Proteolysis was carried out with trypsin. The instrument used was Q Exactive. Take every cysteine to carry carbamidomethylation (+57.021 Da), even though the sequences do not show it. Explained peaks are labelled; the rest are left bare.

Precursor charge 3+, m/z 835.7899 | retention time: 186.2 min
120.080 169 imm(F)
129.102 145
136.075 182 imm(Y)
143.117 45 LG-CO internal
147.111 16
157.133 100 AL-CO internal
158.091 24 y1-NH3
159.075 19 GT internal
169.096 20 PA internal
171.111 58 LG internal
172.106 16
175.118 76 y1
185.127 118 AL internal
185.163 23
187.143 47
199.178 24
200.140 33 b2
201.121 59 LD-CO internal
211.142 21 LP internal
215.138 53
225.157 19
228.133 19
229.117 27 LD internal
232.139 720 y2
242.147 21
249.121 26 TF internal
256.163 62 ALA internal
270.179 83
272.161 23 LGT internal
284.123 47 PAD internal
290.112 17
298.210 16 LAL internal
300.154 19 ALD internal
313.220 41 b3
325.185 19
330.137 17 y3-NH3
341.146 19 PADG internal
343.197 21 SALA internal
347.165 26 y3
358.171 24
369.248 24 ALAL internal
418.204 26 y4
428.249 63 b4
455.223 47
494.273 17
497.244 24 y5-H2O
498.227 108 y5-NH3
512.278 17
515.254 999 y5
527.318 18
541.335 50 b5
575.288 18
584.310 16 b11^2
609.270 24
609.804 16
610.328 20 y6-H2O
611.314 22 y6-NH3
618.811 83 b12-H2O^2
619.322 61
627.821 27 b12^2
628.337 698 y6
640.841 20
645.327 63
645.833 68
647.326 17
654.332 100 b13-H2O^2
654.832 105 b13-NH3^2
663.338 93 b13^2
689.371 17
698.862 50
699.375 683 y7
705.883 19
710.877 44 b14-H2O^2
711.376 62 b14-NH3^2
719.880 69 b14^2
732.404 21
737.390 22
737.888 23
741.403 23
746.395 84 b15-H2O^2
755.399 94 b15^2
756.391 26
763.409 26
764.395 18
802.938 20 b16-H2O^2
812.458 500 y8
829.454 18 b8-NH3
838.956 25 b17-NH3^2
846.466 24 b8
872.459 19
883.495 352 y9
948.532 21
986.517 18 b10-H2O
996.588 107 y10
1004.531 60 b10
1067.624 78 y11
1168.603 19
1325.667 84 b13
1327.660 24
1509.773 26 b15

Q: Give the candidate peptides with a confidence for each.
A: KALDLGTFTGYSALALALALPADGR [99%]

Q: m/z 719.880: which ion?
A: The signal at m/z 719.880 is annotated b14^2: the first 14 residues (KALDLGTFTGYSAL), charge 2+.